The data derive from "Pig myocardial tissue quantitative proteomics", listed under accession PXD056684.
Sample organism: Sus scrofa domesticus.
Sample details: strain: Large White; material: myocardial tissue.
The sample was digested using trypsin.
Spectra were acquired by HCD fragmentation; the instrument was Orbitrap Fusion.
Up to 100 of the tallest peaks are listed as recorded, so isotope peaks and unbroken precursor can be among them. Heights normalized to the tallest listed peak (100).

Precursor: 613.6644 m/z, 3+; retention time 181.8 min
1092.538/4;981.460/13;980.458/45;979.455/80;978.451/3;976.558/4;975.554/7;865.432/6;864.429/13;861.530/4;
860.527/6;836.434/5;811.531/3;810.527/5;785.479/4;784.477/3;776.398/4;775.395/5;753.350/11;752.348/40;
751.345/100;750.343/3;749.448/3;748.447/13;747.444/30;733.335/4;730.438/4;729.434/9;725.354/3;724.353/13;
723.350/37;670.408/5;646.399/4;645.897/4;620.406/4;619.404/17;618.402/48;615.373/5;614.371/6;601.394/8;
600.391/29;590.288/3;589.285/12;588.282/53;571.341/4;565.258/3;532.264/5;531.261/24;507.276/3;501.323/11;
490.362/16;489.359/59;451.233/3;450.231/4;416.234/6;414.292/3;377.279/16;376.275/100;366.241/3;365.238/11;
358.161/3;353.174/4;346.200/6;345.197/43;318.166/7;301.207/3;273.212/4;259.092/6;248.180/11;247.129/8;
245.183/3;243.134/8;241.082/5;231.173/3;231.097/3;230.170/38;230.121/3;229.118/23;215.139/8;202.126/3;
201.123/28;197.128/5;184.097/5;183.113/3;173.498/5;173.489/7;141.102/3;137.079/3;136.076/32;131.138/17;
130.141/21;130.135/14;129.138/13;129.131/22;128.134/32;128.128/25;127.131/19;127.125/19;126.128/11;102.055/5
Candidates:
1. [TMT6plex]-N[Deamidated]ADGYIDLEELK[TMT6plex] [0.99]
Modifications: a TMT 6/10/11-plex tag on the N-terminus, deamidation on N1 and a TMT 6/10/11-plex tag on K12 | Molecular formula: C76[13C]8H133N15[15N]2O28 | Calculated monoisotopic mass: 1837.9715 Da | Error: -0.1 ppm | Share of listed intensity explained: 89% | Bonds covered: 11 of 11 | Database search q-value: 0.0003 | Taxon: Sus scrofa | Order taken from the database: none
Labelled peaks:
102.055 E immonium
126.128 reporter ion
127.125 reporter ion
127.131 reporter ion
128.128 reporter ion
128.134 reporter ion
129.131 reporter ion
129.138 reporter ion
130.135 reporter ion
130.141 reporter ion
131.138 reporter ion
136.076 Y immonium
137.079 Y immonium M+1
201.123 internal ID-CO
202.126 internal ID-CO M+1
215.139 internal LE-CO
229.118 internal ID
230.121 internal ID M+1
230.170 intact tag
231.097 internal EE-CO
231.173 intact tag M+1
241.082 internal EE-H2O
243.134 internal LE
245.183 y2^2+
259.092 internal EE
345.197 b1
346.200 b1 M+1
358.161 internal DLE
376.275 y1
377.279 y1 M+1
416.234 b2
489.359 y2
490.362 y2 M+1
531.261 b3
532.264 b3 M+1
588.282 b4
589.285 b4 M+1
590.288 b4 M+2
600.391 y3-H2O
601.394 y3-H2O M+1
618.402 y3
619.404 y3 M+1
620.406 y3 M+2
723.350 a5
724.353 a5 M+1
725.354 a5 M+2
729.434 y4-H2O
730.438 y4-H2O M+1
733.335 b5-H2O
747.444 y4
748.447 y4 M+1
749.448 y4 M+2
751.345 b5
752.348 b5 M+1
753.350 b5 M+2
836.434 a6
860.527 y5
861.530 y5 M+1
864.429 b6
865.432 b6 M+1
975.554 y6
976.558 y6 M+1
979.455 b7
980.458 b7 M+1
981.460 b7 M+2
1092.538 b8